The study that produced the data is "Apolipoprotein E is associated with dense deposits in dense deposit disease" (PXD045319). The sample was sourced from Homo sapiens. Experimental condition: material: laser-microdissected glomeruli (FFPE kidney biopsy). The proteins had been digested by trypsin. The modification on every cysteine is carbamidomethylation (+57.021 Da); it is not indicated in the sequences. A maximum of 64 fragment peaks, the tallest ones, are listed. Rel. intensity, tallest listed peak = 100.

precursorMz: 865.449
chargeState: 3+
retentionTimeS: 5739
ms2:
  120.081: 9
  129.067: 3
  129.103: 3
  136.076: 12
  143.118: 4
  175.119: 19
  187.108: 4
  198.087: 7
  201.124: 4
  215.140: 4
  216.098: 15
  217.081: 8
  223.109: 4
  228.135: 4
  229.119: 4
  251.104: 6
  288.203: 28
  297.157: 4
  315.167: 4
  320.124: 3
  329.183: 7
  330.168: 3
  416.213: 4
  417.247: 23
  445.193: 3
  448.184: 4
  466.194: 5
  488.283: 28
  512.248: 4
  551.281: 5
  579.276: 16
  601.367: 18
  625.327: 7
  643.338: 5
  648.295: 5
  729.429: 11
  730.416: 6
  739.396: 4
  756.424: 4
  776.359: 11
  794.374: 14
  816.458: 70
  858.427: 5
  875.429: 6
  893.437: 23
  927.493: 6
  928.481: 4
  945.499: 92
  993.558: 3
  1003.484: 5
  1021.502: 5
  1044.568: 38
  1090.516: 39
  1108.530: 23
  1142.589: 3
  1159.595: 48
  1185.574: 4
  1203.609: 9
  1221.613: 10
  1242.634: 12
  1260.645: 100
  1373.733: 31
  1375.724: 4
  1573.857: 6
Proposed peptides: {"YSSQLSQVQSLITN[+0.9840]VESQLAEIR": "99%"}
Modifications: deamidation on N14
Molecular formula: C111H184N30O41
Explained intensity: 92%
Bond coverage: 19 of 22
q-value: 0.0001
Precursor neutral mass: 2593.325 Da
Order not fixed by the main ion series: Y1-S2, S3-Q4, S6-Q7
Identified fragments:
ion	m/z
imm. Y	136.08
y1	175.12
int(SQ-H2O)	198.09
int(LS)	201.12
int(IT)	215.14
int(SQ)	216.10
int(TN[+0.9840])	217.08
a2	223.11
int(QV)	228.14
int(VE)	229.12
b2	251.10
y2	288.20
int(SQV-H2O)	297.16
int(SQV)	315.17
b3-H2O	320.12
int(SQL)	329.18
int(ITN[+0.9840])	330.17
int(SSQL)	416.21
y3	417.25
int(TN[+0.9840]VE)	445.19
b4-H2O	448.18
b4	466.19
y4	488.28
a5	551.28
b5	579.28
y5	601.37
b6-H2O	648.30
y6	729.43
b7-H2O	776.36
b7	794.37
y7	816.46
b8-H2O	875.43
b8	893.44
y8-H2O	927.49
y8-NH3	928.48
y8	945.50
b9-H2O	1003.48
b9	1021.50
y9	1044.57
b10-H2O	1090.52
b10	1108.53
y10	1159.60
b11-H2O	1203.61
b11	1221.61
y11-H2O	1242.63
y11	1260.65
y12	1373.73
y14	1573.86